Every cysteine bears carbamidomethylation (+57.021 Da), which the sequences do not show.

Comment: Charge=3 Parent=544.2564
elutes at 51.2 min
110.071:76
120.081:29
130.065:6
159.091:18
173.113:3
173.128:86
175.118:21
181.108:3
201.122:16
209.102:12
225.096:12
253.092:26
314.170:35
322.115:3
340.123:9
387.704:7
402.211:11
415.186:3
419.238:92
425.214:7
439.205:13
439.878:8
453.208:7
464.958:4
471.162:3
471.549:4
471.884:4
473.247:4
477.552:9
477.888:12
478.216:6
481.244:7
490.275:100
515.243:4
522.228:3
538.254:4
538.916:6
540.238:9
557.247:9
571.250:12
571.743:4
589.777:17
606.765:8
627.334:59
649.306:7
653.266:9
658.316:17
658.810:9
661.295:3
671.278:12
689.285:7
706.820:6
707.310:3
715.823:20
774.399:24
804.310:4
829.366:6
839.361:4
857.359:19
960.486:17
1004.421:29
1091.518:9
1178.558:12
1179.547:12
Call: SLDHSMWFHAPFR (99%)
Modifications: none
Calculated monoisotopic mass: 1629.7511 Da
Precursor mass error: -2.3 ppm
Matched intensity: 88%
Bonds covered: 11 of 12
Protein match: Acyl-coenzyme A thioesterase 8 (ACOT8, O14734)
Residues: 254-266
Order taken from the database: P11-F12
Peak assignments: 490.28 -> y4, 419.24 -> y3, 173.13 -> a2, 110.07 -> imm H, 627.33 -> y5, 314.17 -> y5++, 120.08 -> imm F, 1004.42 -> b8, 253.09 -> int(DH), 774.40 -> y6, 175.12 -> y1, 715.82 -> y11++, 857.36 -> b7, 159.09 -> imm W, 960.49 -> y7, 589.78 -> y9++, 201.12 -> b2, 439.21 -> y10+++, 225.10 -> int(HS), 571.25 -> b9++, 1178.56 -> y9, 477.89 -> y11+++ M+1, 671.28 -> b6, 209.10 -> int(HA), 402.21 -> y3-NH3, 477.55 -> y11+++, 653.27 -> b6-H2O, 340.12 -> int(DHS), 540.24 -> b5, 1091.52 -> y8, 606.77 -> b10++, 453.21 -> b4, 387.70 -> y6++, 649.31 -> y10-H2O++, 425.21 -> a4, 706.82 -> y11-H2O++, 829.37 -> a7, 473.25 -> y4-NH3, 538.25 -> p-H2O+++, 515.24 -> y12+++, 471.16 -> int(DHSM), 181.11 -> int(HA-CO), 322.12 -> int(DHS-H2O), 707.31 -> y11-NH3++, 522.23 -> b5-H2O

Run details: Sampled organism(s): Homo sapiens. Fragmentation by HCD.